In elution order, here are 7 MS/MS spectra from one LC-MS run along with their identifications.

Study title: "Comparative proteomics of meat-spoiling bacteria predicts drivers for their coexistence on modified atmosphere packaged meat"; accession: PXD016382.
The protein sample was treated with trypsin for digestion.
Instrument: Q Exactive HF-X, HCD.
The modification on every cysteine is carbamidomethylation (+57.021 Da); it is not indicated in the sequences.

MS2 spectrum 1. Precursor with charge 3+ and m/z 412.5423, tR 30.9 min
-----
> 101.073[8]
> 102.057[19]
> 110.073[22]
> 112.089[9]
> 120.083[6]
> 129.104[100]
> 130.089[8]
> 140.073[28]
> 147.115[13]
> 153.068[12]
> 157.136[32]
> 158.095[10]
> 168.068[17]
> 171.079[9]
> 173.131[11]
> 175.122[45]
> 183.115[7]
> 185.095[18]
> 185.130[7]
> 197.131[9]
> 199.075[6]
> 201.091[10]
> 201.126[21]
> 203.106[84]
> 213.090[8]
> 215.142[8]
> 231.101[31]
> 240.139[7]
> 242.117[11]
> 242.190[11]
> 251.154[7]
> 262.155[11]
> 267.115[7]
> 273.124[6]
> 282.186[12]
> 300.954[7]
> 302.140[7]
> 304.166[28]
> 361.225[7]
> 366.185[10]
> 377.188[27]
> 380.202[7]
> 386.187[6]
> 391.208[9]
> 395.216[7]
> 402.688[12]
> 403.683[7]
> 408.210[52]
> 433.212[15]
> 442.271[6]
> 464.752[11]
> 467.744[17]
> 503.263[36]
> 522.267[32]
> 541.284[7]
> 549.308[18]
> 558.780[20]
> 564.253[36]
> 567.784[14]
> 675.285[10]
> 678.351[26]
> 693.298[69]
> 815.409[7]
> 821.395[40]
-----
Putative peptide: TEALKEMEER
How sure: 99%
Explained peaks:
203.106 a2
693.298 y5
175.122 y1
821.395 y6
503.263 y8^2
564.253 y4
157.136 internal-AL-CO
231.101 b2
304.166 y2
558.780 y9-H2O^2
102.057 imm(E)
467.744 y7^2
433.212 y3
567.784 y9^2
402.688 y6-NH3^2
242.190 internal-LK
675.285 y5-H2O
201.091 internal-EA
158.095 y1-NH3
112.089 imm(R-NH3)
213.090 b2-H2O
185.130 internal-AL
302.140 b3
442.271 internal-EALK

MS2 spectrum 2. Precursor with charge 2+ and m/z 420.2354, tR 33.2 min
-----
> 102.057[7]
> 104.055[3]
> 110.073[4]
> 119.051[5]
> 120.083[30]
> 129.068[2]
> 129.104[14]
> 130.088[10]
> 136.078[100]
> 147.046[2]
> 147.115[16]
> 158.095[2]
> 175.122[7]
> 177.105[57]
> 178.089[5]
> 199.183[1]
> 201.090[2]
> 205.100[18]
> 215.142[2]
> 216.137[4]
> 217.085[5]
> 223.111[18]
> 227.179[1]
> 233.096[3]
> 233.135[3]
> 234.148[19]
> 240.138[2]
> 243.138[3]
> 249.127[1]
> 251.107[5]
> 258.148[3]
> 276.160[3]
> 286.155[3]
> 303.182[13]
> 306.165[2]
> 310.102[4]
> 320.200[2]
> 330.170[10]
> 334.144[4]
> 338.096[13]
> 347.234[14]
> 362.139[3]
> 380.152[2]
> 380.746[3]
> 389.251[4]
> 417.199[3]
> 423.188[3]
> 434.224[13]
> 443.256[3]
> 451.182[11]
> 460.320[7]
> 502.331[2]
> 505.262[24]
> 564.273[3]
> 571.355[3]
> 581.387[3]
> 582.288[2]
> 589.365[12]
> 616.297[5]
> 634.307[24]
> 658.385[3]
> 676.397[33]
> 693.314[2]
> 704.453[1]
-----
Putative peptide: YSEILSK
How sure: 99%
Explained peaks:
136.078 imm(Y)
676.397 y6
234.148 y2
223.111 a2
147.115 y1
129.104 y1-H2O
347.234 y3
589.365 y5
130.088 y1-NH3
330.170 internal-SEI
460.320 y4
102.057 imm(E)
251.107 b2
217.085 internal-SE
216.137 y2-H2O
658.385 y6-H2O
243.138 internal-EI
571.355 y5-H2O
443.256 internal-SEIL
233.096 b2-H2O
362.139 b3-H2O
215.142 internal-EI-CO
380.152 b3
227.179 internal-IL
199.183 internal-IL-CO
Likely co-fragmented peptide: GFEAMGAR (2+), giving y1 175.122, b2 205.100, y3 303.182, b3 334.144, y4 434.224, y5 505.262, y6 634.307

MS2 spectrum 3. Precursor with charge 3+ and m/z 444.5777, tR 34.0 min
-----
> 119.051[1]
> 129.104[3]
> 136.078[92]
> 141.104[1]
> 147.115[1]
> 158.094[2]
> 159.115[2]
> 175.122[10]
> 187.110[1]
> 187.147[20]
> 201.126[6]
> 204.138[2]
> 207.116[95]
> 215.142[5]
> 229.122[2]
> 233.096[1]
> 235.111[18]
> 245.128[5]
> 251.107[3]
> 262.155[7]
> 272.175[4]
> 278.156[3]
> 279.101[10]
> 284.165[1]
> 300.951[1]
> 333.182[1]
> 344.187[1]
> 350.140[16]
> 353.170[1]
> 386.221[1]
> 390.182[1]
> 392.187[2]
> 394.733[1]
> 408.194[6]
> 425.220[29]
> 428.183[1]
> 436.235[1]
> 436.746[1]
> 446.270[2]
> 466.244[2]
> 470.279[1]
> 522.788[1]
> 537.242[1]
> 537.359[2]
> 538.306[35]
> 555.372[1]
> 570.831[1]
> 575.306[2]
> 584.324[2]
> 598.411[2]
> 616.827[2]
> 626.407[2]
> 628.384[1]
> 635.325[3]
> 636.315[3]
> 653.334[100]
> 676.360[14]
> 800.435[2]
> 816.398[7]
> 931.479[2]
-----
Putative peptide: VSTLMGDKVEPR
How sure: 90%
Explained peaks:
175.122 y1
272.175 y2
800.435 y7
466.244 y8^2
158.094 y1-NH3
159.115 a2
931.479 y8
616.827 y11^2
522.788 y9^2
187.110 b2
628.384 y5

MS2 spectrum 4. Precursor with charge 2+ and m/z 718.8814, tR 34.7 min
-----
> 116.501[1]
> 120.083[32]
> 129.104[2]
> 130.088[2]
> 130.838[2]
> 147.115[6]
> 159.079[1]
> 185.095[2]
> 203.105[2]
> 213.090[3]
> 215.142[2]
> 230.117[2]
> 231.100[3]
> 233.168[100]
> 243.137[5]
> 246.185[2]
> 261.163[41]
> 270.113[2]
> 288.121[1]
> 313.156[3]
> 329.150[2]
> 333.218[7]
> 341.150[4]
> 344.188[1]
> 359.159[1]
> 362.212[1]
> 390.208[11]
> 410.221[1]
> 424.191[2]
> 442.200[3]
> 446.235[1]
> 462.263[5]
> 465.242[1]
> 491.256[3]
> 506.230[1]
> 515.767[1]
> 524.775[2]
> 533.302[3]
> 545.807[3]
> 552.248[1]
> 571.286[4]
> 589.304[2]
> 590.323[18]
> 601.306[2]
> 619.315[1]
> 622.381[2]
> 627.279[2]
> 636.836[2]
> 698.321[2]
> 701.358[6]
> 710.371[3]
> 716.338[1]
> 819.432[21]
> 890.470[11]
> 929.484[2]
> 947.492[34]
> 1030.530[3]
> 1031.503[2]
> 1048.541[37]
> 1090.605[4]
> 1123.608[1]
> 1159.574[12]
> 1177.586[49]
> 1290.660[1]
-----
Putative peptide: TGTSPLEEPGALHK
How sure: 90%
Explained peaks:
147.115 y1
1090.605 y10
710.371 precursor-NH3^2
545.807 y10^2
130.088 y1-NH3
622.381 y6
329.150 b4-H2O
129.104 y1-H2O
1290.660 b13
159.079 b2

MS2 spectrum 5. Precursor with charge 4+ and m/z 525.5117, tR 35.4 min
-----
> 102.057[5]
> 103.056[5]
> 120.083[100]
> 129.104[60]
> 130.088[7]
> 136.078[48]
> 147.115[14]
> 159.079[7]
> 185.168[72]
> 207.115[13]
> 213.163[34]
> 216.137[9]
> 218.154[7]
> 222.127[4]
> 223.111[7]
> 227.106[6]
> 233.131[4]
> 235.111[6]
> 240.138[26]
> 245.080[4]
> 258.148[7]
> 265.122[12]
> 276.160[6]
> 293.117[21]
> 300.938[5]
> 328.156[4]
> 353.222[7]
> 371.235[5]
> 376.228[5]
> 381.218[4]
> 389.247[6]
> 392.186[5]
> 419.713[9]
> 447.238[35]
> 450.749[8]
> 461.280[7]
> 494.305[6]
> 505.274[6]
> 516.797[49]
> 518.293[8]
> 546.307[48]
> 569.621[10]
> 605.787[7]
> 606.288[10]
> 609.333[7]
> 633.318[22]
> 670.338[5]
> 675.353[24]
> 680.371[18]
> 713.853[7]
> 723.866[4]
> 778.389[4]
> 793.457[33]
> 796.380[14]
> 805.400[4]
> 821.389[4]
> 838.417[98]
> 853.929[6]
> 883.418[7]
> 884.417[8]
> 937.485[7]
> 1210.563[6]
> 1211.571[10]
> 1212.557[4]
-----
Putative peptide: TGSFPYTDKSDPEEIKER
How sure: 90%
Explained peaks:
120.083 imm(F)
136.078 imm(Y)
569.621 y14^3
450.749 y7^2
159.079 b2
853.929 y14^2
102.057 imm(E)
723.866 y12^2
805.400 y13^2
Likely co-fragmented peptide: LVYEVGTNR (2+), giving b2 213.163, b3 376.228, y4 447.238, b4 505.274, y5 546.307, y6 675.353, y7 838.417, y8 937.485

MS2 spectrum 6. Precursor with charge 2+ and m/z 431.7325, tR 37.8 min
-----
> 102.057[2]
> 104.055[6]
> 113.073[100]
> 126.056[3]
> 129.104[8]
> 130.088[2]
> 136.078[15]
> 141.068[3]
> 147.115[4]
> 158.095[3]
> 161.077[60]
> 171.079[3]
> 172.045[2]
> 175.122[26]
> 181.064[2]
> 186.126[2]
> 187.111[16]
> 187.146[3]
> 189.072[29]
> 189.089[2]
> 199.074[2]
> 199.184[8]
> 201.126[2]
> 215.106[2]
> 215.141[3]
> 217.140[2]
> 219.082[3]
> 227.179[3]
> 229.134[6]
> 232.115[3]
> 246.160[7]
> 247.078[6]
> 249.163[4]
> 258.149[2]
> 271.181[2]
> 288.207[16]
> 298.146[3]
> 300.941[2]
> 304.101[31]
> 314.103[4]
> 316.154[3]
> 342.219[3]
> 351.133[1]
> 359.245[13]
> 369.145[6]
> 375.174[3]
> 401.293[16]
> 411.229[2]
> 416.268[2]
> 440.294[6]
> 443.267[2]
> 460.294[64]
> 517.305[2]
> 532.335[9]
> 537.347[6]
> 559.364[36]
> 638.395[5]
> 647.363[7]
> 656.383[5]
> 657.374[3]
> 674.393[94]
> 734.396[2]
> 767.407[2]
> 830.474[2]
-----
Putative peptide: GMDVTLAR
How sure: 99%
Explained peaks:
674.393 y6
460.294 y4
161.077 a2
559.364 y5
304.101 b3
189.072 b2
175.122 y1
187.111 internal-DV-CO
359.245 y3
246.160 y2
247.078 internal-MD
229.134 y2-NH3
104.055 imm(M)
656.383 y6-H2O
342.219 y3-NH3
158.095 y1-NH3
215.141 internal-TL
298.146 internal-DVT-H2O
316.154 internal-DVT
219.082 internal-MD-CO
187.146 internal-TL-CO
215.106 internal-DV
201.126 internal-VT
271.181 y5-H2O^2
443.267 y4-NH3
Likely co-fragmented peptide: ESDMILR (2+), giving y2 288.207, y3 401.293, y4 532.335, y5 647.363, y6 734.396

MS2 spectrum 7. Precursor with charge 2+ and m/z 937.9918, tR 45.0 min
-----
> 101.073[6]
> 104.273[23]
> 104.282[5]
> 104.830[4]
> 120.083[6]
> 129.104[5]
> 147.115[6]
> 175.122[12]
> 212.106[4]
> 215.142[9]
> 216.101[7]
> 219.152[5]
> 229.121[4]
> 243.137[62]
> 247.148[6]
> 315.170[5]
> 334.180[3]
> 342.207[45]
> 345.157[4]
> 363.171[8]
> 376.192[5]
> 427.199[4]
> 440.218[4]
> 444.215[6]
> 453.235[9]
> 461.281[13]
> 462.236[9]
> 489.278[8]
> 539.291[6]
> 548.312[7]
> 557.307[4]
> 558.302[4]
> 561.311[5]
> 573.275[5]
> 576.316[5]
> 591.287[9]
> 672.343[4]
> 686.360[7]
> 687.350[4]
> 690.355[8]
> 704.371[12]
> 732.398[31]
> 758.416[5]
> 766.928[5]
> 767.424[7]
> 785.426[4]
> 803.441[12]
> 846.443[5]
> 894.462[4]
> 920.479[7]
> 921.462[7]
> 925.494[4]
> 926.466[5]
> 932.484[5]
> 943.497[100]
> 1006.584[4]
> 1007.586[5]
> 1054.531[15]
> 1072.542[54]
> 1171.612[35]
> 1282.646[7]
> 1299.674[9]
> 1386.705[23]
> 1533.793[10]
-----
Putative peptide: IEVFSQVEPNPSSNTVK
How sure: 99%
Explained peaks:
943.497 y9
243.137 b2
1072.542 y10
342.207 b3
1171.612 y11
732.398 y7
1386.705 y13
1054.531 y10-H2O
461.281 y4
704.371 b6
803.441 b7
215.142 a2
1299.674 y12
489.278 b4
363.171 internal-FSQ
548.312 y5
216.101 internal-SQ
1282.646 y12-NH3
686.360 b6-H2O
247.148 internal-VF
101.073 imm(Q)
147.115 y1
120.083 imm(F)
444.215 internal-SQVE
932.484 b8
846.443 y8
926.466 y9-NH3
219.152 internal-VF-CO
315.170 internal-SQV
376.192 internal-EVF
129.104 y1-H2O
576.316 b5
785.426 b7-H2O
229.121 internal-EV
925.494 y9-H2O
558.302 b5-H2O
440.218 internal-VEPN
212.106 internal-PN
687.350 b6-NH3
334.180 internal-VFS